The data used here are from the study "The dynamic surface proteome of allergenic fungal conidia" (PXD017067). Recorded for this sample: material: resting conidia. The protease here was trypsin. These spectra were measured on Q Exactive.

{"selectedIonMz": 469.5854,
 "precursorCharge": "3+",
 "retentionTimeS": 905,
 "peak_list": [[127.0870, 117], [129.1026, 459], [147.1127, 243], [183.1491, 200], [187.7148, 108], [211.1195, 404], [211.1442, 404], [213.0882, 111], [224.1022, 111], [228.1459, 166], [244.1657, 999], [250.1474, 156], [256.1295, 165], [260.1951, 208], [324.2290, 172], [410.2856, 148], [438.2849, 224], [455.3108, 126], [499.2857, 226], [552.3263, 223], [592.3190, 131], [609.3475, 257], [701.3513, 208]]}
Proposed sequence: ARPINGPDSPGTPK, probability 0.99
PTMs: none
Molecular formula: C60H99N19O20
Calculated mass: 1405.7314 Da
Error: +2.1 ppm
Bonds covered: 8 of 13
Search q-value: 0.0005
Protein match: Dipeptidyl-peptidase 5 (AFUA_2G09030, P0C959)
Residues: 271-284
Peptide ends: one end was not made by the enzyme
Ions assigned:
244.17  y2
129.10  y1-18
211.12  b2-17
211.14  int. PI
609.35  b6
147.11  y1
499.29  y5
438.28  b4
552.33  b5
701.35  y7
183.15  int. PI-28
228.15  b2
256.13  int. PGT
250.15  y5^2+
410.29  a4
592.32  b6-17
213.09  int. PD